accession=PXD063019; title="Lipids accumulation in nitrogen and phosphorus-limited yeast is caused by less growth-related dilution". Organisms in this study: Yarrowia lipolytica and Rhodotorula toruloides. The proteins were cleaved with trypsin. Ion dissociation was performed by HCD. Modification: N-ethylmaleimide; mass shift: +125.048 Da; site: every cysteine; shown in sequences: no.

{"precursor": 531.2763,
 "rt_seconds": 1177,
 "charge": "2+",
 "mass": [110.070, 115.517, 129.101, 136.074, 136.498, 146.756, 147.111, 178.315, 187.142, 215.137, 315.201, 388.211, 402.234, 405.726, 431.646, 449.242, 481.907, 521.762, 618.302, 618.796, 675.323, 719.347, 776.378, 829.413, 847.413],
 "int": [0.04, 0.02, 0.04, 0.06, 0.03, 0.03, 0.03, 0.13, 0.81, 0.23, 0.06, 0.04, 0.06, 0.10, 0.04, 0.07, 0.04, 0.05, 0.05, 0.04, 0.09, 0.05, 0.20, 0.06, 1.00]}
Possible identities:
  TIAGTTDSPAK - 99%
Formula: C44H76N12O18
Calculated mass: 1060.5401 Da
Precursor mass error: -1.9 ppm
Share of listed intensity explained: 78%
Backbone bonds with an ion: 7 of 10
Precursor neutral mass: 1060.538 Da
Specificity: one end was not made by the enzyme
Order not fixed by the main ion series: T1-I2, T6-D7, P9-A10
Fragment assignments: y1-H2O (129.101), y1 (147.111), a2 (187.142), b2 (215.137), y3 (315.201), y4 (402.234), y6 (618.302), y7 (719.347), y8 (776.378), y9-H2O (829.413), y9 (847.413)